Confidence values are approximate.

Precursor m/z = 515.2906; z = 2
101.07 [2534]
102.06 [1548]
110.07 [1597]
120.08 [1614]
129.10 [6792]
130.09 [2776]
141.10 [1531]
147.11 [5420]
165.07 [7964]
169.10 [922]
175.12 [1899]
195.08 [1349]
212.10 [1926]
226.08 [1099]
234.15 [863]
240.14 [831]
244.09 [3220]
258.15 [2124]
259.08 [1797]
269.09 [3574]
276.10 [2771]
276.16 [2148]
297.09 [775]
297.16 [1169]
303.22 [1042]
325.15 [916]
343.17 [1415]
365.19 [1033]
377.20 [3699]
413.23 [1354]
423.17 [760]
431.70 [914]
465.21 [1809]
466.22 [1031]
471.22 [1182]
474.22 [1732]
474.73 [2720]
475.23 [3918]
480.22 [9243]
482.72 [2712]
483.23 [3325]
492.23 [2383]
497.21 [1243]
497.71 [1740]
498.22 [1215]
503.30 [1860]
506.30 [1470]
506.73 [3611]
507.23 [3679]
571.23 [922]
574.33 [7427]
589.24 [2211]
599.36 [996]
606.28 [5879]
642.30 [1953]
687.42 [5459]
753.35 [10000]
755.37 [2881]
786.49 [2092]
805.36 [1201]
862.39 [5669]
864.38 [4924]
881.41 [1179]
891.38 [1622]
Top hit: ENVIAAEKR
Assignment confidence: 0.99
Modified residues: none | Molecular formula: C43H76N14O15 | Calculated monoisotopic mass: 1028.5615 Da | Mass error: +5.0 ppm | Explained intensity: 17% | Backbone bonds with an ion: 6 of 8 | From protein: HTH ArsR-type DNA-binding domain protein (DEACI_2871, A0A8S0W425) | Protein positions: 61-69 | Measured neutral mass: 1028.567 Da
Annotation:
| m/z | ion |
|---|---|
| 175.12 | y1 |
| 303.22 | y2 |
| 503.30 | y4 |
| 574.33 | y5 |
| 687.42 | y6 |
| 786.49 | y7 |
| 244.09 | b2 |
| 343.17 | b3 |
| 226.08 | b2-H2O |
| 325.15 | b3-H2O |
| 102.06 | a1 |
Probable co-eluting peptide: M(ox)QFNDTEK [z=2] - y1 147.11, b2 276.10, y2 276.16, y3 377.20, b3 423.17, y4 492.23, y5 606.28, y6 753.35, y7 881.41

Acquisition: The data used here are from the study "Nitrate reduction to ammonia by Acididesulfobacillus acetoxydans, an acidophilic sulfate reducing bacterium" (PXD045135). The material is from Acididesulfobacillus acetoxydans. Conditions of this sample: strain: DSM 29876; material: cells; medium: anoxic basal medium with glycerol and yeast extract; time: mid-exponential phase; treatment: sulfate as electron acceptor (20 mM sulfate). The proteins were cleaved with trypsin. Mass spectrometer: Orbitrap Exploris 480. Fragmentation method: HCD.